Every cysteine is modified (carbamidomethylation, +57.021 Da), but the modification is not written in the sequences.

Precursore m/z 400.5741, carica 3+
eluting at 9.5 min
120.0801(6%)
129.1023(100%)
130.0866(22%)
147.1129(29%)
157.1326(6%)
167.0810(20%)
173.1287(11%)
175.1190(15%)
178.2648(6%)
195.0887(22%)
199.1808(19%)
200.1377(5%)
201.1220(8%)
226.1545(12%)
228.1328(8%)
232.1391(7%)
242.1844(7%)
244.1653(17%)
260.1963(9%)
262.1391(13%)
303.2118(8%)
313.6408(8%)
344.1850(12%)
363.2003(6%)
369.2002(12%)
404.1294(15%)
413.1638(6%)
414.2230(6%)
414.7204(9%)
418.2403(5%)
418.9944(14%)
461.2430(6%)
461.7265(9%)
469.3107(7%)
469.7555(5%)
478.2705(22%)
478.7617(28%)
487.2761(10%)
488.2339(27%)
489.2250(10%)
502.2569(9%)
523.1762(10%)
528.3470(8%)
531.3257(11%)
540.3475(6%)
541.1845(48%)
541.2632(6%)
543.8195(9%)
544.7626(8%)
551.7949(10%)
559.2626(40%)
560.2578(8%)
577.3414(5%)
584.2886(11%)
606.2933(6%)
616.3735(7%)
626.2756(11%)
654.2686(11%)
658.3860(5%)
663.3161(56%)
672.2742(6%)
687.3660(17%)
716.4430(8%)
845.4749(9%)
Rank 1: LIQEGKLDRK, probability 0.99
PTMs: none | Backbone bonds with an ion: 8 of 9 | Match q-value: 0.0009 | Organism: Mus musculus | Observed mass: 1198.700 Da | Order not fixed by the main ion series: G5-K6
Identified fragments:
  129.1023 y1-H2O
  147.1129 y1
  478.7617 y8-NH3++
  478.2705 y8-H2O++
  130.0866 y1-NH3
  199.1808 a2
  531.3257 y4
  487.2761 y8++
  543.8195 y9++
  845.4749 y7
  716.4430 y6
  303.2118 y2
  418.2403 y3

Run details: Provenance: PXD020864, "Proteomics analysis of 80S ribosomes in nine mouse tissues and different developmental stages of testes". In terms of species, the sample is from Mus musculus. Recorded for this sample: material: kidney; time: adult; extract: 80S ribosome (monosome) proteins. Digestion was done with trypsin. Spectra were recorded on Orbitrap Fusion Lumos using HCD fragmentation.